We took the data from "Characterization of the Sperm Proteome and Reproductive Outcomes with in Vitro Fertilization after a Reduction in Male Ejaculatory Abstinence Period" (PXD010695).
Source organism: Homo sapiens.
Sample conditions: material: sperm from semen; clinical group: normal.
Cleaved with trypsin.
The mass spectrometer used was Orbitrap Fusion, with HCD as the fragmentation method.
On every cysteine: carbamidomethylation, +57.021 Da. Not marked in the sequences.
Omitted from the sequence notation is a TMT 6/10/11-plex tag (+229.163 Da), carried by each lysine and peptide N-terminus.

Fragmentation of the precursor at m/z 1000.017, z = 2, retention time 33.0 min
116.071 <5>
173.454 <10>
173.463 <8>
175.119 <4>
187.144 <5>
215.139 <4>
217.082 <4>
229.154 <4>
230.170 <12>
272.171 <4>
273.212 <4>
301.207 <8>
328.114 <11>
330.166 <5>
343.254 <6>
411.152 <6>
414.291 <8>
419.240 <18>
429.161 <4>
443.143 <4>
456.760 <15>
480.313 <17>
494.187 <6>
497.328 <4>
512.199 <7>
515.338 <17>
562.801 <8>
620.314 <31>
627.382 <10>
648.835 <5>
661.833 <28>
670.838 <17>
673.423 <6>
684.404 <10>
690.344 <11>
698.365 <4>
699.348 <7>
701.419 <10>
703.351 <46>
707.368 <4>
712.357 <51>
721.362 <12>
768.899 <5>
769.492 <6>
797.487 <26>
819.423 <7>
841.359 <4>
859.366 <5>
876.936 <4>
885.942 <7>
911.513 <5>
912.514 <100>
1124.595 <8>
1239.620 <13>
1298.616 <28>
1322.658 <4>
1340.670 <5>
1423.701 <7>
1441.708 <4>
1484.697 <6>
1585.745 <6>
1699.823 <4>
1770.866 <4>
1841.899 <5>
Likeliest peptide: ALTWPGQGVYYDFPR
Match confidence: 0.90
Mods: only the fixed ones; Theoretical neutral mass: 1998.0202 Da; Matched intensity: 19%; Bonds covered: 7 of 14; Source protein: Sperm-associated microtubule inner protein 4 (SPMIP4, Q8N865); Neutral mass: 1998.019 Da; Residues the ladder does not order: P5-D12
Annotation:
175.119 y1
230.170 intact tag
272.171 y2
273.212 a1
301.207 b1
414.291 b2
419.240 y3
497.328 b3-H2O
515.338 b3
673.423 a4
701.419 b4
1298.616 y11
1484.697 y12
1585.745 y13
Likely co-fragmented peptide: LHFGIDPDDTTITDLP [z=2] - y1 116.071, y2 229.154, b2 480.313, b3 627.382, b4 684.404, b5 797.487, b6 912.514, b8 1124.595, b9 1239.620, b10 1340.670, b11 1441.708, b14 1770.866